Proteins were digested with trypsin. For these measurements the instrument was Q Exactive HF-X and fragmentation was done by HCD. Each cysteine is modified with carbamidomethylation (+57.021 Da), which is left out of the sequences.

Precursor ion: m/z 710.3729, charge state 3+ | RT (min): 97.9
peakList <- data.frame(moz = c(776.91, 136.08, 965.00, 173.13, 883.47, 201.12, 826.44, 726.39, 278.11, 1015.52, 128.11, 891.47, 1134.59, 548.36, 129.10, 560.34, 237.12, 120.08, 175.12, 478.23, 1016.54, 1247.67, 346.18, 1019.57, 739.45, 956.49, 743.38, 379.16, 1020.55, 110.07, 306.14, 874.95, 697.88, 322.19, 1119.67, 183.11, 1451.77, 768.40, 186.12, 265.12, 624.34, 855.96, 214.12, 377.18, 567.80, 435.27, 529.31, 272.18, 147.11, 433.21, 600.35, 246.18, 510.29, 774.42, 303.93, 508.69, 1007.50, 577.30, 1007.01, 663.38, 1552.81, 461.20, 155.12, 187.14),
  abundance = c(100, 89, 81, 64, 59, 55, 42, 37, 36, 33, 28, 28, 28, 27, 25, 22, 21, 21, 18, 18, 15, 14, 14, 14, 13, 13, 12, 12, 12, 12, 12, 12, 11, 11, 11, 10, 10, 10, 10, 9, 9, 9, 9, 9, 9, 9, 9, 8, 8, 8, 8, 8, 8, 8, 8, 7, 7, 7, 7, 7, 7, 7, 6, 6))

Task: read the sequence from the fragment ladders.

The precursor appears at m/z 710.3729 with charge 3+; its neutral mass is 2128.097 Da.

y ions: C-terminus first, starting mass water plus a proton (19.018):
y1 175.12: +156.10 = R
y2 322.19: +147.07 = F
y3 435.27: +113.08 = L/I
y4 548.36: +113.09 = L/I
y5 663.38: +115.02 = D
y7 891.47: +228.09 = maybe M + P, or N + N; order not shown
y8 1019.57: +128.10 = K
y9 1134.59: +115.02 = D
y10 1247.67: +113.08 = L/I
y12 1451.77: +204.10 = maybe F + G; order not shown
y13 1552.81: +101.04 = T
Spacing between the final y ion and MH+: 576.29 = a gap of unknown composition

From a start of one proton (1.007), the b ions read from the N-terminal end:
b2 201.12: +200.11 = maybe L/I + S, or T + V; order not shown
b4 478.23: +277.11 = maybe N + Y; order not shown
b5 577.30: +99.07 = V

Sequence with mass gaps: (200.11 Da)(277.11 Da)VT(204.10 Da)LDK(228.09 Da)DLLFR. Any L could be I.

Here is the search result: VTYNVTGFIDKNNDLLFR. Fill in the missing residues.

200.11: VT, 200.116 by calculation
277.11: YN, 277.106 by calculation
204.10: GF, 204.090 by calculation
228.09: NN, 228.086 by calculation
Total: 2128.095 Da calculated, 2128.097 Da from the precursor.

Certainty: secure
Fragment matches:
immonium F: 120.08
immonium Y: 136.08
a2: 173.13
y1: 175.12
b2-H2O: 183.11
int. NV-CO: 186.12
b2: 201.12
int. NV: 214.12
int. TY-CO: 237.12
int. TY: 265.12
int. YN: 278.11
int. TGF: 306.14
y2: 322.19
b3-H2O: 346.18
int. YNV: 377.18
int. TYN: 379.16
int. GFID: 433.21
y3: 435.27
b4-NH3: 461.20
b4: 478.23
y8++: 510.29
y4: 548.36
y9++: 567.80
b5: 577.30
y10++: 624.34
y5: 663.38
y11++: 697.88
y12++: 726.39
y13-NH3++: 768.40
y13++: 776.91
y14++: 826.44
y15-NH3++: 874.95
y15++: 883.47
y7: 891.47
y16-NH3++: 956.49
y16++: 965.00
y17-NH3++: 1007.01
y17++: 1015.52
y8: 1019.57
y9: 1134.59
y10: 1247.67
y12: 1451.77
y13: 1552.81